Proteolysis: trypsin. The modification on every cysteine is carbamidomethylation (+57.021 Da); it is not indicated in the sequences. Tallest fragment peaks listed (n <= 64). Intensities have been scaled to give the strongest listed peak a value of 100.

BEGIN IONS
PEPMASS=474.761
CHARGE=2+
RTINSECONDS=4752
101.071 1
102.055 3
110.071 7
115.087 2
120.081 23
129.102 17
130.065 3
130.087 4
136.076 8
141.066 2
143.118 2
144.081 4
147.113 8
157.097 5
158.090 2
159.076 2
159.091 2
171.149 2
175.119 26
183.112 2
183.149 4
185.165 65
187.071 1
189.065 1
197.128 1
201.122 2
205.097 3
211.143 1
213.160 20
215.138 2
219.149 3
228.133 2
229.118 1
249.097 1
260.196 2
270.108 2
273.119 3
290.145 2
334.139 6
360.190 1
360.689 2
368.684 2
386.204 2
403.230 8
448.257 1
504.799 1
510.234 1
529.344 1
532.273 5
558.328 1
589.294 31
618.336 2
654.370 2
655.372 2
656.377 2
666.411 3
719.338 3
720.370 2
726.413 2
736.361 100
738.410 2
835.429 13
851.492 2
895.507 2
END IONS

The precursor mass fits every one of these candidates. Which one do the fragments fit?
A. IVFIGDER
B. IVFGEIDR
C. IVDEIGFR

Best fit: B
b and y ions with a match: 6 for A, 9 for B and 5 for C.

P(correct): 0.99
Annotated peaks: immonium E (102.055), immonium F (120.081), y1-NH3 (158.090), int GE-CO (159.076), y1 (175.119), a2 (185.165), int GE (187.071), int ID-CO (201.122), int FG (205.097), b2 (213.160), int ID (229.118), y2-NH3 (273.119), y2 (290.145), int FGE (334.139), y6++ (368.684), y3-NH3 (386.204), y3 (403.230), y4 (532.273), y5 (589.294), y6-NH3 (719.338), y6 (736.361), y7 (835.429)